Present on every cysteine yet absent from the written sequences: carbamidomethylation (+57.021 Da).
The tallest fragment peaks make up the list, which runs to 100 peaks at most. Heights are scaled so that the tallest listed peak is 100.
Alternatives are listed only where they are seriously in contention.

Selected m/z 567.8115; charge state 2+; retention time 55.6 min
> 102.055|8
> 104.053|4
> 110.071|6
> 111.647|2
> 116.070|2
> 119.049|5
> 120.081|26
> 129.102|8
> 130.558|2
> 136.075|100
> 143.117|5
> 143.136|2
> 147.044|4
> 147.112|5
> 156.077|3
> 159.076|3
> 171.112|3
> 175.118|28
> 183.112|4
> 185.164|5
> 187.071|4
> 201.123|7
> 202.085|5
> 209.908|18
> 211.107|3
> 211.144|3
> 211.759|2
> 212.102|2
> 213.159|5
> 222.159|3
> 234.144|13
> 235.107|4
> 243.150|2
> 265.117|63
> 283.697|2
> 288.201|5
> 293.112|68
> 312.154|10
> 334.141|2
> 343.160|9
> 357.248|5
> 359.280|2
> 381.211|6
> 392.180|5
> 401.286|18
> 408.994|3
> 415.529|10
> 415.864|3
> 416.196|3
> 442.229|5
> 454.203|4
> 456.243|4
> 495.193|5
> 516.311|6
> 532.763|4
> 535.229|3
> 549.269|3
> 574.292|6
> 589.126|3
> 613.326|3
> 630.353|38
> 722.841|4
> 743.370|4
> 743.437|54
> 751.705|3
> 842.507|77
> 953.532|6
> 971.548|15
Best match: YEVLNDILR
Assignment confidence: firm
PTMs: none; Formula: C51H83N13O16; Share of listed intensity explained: 69%; Order not shown by the fragments: none
Ions assigned:
136.075  imm(Y)
842.507  y7
293.112  b2
265.117  a2
743.437  y6
630.353  y5
175.118  y1
401.286  y3
971.548  y8
343.160  int. LND
102.055  imm(E)
953.532  y8-H2O
516.311  y4
442.229  int. VLND
185.164  int. VL-CO
288.201  y2
392.180  b3
213.159  int. VL
456.243  int. EVLN
613.326  y5-NH3

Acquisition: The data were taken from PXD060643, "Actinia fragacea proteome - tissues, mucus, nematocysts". Species: Actinia fragacea. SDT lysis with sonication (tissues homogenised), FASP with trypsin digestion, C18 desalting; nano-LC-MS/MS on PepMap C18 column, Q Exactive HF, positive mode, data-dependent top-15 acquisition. The protease used was trypsin. The spectra were recorded on Q Exactive HF.